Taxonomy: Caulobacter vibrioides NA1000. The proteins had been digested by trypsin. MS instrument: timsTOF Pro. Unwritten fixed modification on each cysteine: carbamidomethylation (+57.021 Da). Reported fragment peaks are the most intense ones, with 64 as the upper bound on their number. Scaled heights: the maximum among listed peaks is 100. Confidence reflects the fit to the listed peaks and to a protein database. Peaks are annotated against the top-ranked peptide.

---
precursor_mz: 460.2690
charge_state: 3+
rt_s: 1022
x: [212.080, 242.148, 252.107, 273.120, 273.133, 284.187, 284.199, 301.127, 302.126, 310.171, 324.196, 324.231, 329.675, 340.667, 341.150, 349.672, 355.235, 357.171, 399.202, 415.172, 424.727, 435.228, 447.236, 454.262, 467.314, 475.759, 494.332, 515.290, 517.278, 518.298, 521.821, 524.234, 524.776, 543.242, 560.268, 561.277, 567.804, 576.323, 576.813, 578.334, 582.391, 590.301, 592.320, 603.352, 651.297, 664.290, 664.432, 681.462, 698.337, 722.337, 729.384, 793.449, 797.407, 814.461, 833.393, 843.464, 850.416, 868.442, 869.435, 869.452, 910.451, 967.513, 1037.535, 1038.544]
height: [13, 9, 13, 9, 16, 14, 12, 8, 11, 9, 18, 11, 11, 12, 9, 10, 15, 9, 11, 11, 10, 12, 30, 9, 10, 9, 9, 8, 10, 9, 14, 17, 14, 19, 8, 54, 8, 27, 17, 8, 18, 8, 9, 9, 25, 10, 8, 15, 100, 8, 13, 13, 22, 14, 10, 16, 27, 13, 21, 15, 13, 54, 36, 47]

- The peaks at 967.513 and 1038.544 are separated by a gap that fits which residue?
  The two peaks differ by 71.031; this matches alanine (A), residue mass 71.037.

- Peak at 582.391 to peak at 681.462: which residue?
  The gap comes to 99.071. The residue that fits is valine (V), residue mass 99.068.

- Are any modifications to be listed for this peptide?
  No modification to report.

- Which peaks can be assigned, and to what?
  int. AVA 242.148
int. HN 252.107
int. HY-CO 273.133
int. VLA 284.199
int. HY 301.127
y2 310.171
b3-NH3 324.231
y5++ 349.672
int. LAVA 355.235
y6++ 399.202
int. NHY 415.172
y3 447.236
precursor-H2O+++ 454.262
b5-NH3 494.332
y4 561.277
y10-NH3++ 567.804
y10++ 576.323
b6 582.391
b7-NH3 664.432
b7 681.462
y5 698.337
y6 797.407
y7 868.442
y8 967.513
y9 1038.544

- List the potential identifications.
  KVLAVAVHNHYK (99%)